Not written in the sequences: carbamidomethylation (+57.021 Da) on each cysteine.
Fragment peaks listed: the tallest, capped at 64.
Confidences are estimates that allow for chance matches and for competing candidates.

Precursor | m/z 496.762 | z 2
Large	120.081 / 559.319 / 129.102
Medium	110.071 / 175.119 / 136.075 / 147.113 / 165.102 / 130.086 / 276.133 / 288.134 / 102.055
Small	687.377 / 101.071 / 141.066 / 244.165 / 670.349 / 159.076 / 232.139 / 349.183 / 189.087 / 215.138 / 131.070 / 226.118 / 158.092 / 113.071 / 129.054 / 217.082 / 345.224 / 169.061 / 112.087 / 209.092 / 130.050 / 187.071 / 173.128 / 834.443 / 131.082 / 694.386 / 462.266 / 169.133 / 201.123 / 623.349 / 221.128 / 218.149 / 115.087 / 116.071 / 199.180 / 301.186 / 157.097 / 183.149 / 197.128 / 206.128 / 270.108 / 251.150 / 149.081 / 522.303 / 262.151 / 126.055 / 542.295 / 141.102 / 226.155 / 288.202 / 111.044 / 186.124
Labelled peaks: 175.119: y1; 262.151: y2; 349.183: y3; 462.266: y4; 559.319: y5; 687.377: y6; 834.443: y7; 159.076: b2; 158.092: y1-NH3; 542.295: y5-NH3; 670.349: y6-NH3; 141.066: b2-H2O; 288.134: b3-H2O; 131.082: a2; 173.128: int LS-CO; 201.123: int LS; 226.118: int QP; 276.133: int FQ; 101.071: immonium Q; 112.087: immonium R-NH3; 120.081: immonium F
Putative peptide: GTFQPLSSR
Est. probability: 0.99
From protein: WD repeat-containing protein 46 (Wdr46, Q9Z0H1)
Position in protein: 389-397
Protein's organism: Mus musculus

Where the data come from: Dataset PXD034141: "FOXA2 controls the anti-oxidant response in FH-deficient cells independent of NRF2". Material from Mus musculus was analysed. Conditions of this sample: strain: Fh1-/- clone 1 cell line; material: cells; genotype: Fh1 knockout; time: 48 hours culture; extract: RIME immunoprecipitation, on-bead tryptic digest. The digesting enzyme was trypsin. The fragmentation method was HCD, and the measurements were made on Q Exactive HF.